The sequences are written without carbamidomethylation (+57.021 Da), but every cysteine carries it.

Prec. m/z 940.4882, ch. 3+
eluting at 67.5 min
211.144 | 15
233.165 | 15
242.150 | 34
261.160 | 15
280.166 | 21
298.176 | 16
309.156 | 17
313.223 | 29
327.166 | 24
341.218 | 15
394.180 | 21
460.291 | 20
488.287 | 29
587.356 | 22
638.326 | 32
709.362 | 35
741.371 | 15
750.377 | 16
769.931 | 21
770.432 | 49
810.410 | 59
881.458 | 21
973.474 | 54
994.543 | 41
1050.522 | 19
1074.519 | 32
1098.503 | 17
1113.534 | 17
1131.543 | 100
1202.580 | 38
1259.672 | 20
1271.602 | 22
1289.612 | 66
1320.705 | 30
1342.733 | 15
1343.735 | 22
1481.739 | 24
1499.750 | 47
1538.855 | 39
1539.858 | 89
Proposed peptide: LFAGVVFM(ox)LPTQPLSAGTYTATFSGAR
ID confidence: 99%
Formula: C130H199N31O37S
Monoisotopic mass: 2818.4364 Da
Precursor mass error: +2.3 ppm
Matched intensity: 70%
Cleavages seen: 14 of 26
Observed mass: 2818.443 Da
Residues whose order the peaks leave open: L1-F2, A3-V5, F7-M8, P10-Q12, P13-L14, T22-R27
Peak identities:
m/z 211.144: int LP
m/z 233.165: a2
m/z 261.160: b2
m/z 280.166: int PLS-H2O
m/z 298.176: int PLS
m/z 309.156: int PTQ-H2O
m/z 327.166: int PTQ
m/z 394.180: int VFM(ox)
m/z 460.291: a5
m/z 488.287: b5
m/z 587.356: b6
m/z 638.326: y6
m/z 709.362: y7
m/z 741.371: y15-H2O²⁺
m/z 750.377: y15²⁺
m/z 810.410: y8
m/z 881.458: b8
m/z 973.474: y9
m/z 994.543: b9
m/z 1074.519: y10
m/z 1113.534: y11-H2O
m/z 1131.543: y11
m/z 1202.580: y12
m/z 1271.602: y13-H2O
m/z 1289.612: y13
m/z 1320.705: b12
m/z 1481.739: y15-H2O
m/z 1499.750: y15

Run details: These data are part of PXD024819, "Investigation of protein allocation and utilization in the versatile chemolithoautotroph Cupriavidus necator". The sample under study is from Cupriavidus necator H16. The sample: strain: H16 (DSM 428); genome: GCA_000009285.2; material: whole cells; setting: chemostat steady state; medium: minimal medium, ammonium limitation (fructose carbon source); dilution rate: 0.20 per hour. Digestion protease: trypsin. MS2 spectra: HCD, acquired on Q Exactive HF.